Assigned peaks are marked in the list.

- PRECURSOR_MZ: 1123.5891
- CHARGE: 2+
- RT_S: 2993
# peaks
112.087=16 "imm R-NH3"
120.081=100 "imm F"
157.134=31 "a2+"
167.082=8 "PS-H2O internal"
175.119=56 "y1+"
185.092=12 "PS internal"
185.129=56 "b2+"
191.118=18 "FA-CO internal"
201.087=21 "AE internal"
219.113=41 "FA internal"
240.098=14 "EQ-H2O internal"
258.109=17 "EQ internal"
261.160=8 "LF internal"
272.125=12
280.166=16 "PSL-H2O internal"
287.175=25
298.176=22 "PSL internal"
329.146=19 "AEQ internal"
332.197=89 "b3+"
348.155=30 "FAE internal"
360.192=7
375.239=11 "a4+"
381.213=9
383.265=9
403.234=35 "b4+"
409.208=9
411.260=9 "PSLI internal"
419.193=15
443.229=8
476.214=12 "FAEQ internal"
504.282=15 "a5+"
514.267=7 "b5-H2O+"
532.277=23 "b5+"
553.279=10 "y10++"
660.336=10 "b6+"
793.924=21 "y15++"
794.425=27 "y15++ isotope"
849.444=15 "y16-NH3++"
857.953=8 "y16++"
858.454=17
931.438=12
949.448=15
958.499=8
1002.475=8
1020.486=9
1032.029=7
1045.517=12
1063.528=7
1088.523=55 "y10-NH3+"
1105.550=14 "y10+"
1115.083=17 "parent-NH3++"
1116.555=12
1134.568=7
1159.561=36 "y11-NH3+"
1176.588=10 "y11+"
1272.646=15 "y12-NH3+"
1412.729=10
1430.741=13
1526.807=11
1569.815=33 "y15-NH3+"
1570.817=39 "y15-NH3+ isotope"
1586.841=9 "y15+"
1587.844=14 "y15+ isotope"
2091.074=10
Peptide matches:
#1 ALFAEQPSLIAPGGNAYTNRR (prob. 90%)
Modified residues: none
Elemental formula: C99H156N30O30
Calculated mass: 2245.1604 Da
Mass error: +1.5 ppm
Explained intensity: 80%
Cleavages seen: 8 of 20
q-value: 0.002
Order not shown by the fragments: A1-L2, P7-I10, P12-R20

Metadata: Sample organism: Synechococcus elongatus PCC 7942 = FACHB-805. Experimental condition: strain: PCC 7942. The protease here was trypsin. Measurements were performed with Q Exactive HF as the instrument.